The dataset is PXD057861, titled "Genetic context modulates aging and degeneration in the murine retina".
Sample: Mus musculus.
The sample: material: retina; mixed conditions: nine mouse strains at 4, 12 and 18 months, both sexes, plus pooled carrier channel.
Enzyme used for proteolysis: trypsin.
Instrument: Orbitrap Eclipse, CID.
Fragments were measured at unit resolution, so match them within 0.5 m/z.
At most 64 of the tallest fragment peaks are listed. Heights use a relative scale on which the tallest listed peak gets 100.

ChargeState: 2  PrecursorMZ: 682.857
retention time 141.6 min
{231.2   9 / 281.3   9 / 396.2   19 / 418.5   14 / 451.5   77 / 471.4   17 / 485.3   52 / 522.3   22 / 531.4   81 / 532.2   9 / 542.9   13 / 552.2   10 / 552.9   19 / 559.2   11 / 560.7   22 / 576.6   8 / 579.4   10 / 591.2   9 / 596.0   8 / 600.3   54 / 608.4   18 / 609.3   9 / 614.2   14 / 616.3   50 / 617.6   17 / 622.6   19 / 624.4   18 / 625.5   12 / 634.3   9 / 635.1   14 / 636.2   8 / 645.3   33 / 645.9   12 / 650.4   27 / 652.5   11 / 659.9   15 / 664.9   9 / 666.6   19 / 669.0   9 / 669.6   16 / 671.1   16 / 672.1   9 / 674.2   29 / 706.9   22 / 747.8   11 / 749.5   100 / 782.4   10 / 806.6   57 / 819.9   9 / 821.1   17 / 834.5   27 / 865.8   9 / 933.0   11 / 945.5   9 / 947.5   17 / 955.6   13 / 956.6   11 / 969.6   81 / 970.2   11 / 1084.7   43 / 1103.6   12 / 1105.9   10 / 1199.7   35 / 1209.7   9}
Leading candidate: [+304.2071]-LLFAGYDDF [99%]
Mods: a TMTpro tag on the N-terminus | Elemental formula: C60[13C]7H94N10[15N]2O18 | Calculated monoisotopic mass: 1363.6985 Da | Backbone bonds with an ion: 7 of 8 | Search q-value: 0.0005 | Protein match: Guanine nucleotide-binding protein G(I)/G(S)/G(T) subunit beta-3 (Gnb3, Q61011) | Position in protein: 284-292 | Peptide ends: one end was not made by the enzyme
Fragment matches:
m/z 281.3: y2
m/z 396.2: y3
m/z 418.5: b1
m/z 531.4: b2
m/z 559.2: y4
m/z 616.3: y5
m/z 650.4: a3
m/z 674.2: precursor-18^2
m/z 749.5: b4
m/z 806.6: b5
m/z 947.5: y8
m/z 969.6: b6
m/z 1084.7: b7
m/z 1199.7: b8